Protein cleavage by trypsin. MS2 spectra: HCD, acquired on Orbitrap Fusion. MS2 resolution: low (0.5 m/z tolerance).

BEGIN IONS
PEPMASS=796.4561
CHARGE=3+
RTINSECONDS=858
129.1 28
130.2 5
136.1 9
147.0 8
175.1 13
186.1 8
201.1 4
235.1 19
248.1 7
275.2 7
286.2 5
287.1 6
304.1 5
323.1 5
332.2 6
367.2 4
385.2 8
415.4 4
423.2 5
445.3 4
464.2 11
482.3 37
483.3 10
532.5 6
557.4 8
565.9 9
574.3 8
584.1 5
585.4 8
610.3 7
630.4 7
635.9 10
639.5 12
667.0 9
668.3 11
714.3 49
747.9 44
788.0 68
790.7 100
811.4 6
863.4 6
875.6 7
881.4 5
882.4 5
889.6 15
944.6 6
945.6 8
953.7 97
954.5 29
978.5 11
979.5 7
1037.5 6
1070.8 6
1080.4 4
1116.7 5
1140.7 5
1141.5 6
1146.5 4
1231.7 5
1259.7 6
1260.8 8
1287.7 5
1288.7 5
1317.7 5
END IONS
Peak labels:
ion	m/z
a1 or y1-H2O	129.1
y1	147.0
y2	248.1
b2	286.2
y3-H2O	367.2
y3	385.2
y4-H2O or y13+++	464.2
y4	482.3
y4 isotope	483.3
y5	610.3
b17+++	635.9
b18+++	668.3
b19+++	714.3
b20+++	747.9
y15++	788.0
parent-H2O+++	790.7
y8-H2O	863.4
y8	881.4
b16++	889.6
b17++	953.7
y9	978.5
y9 isotope	979.5
b19++	1070.8
b9-NH3	1080.4
Call: REEIERGQVLAKPGTIKPHTK [high, 99%]
Mods: none; Molecular formula: C104H179N33O31; Intensity explained: 66%; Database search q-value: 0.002; Precursor neutral mass: 2386.346 Da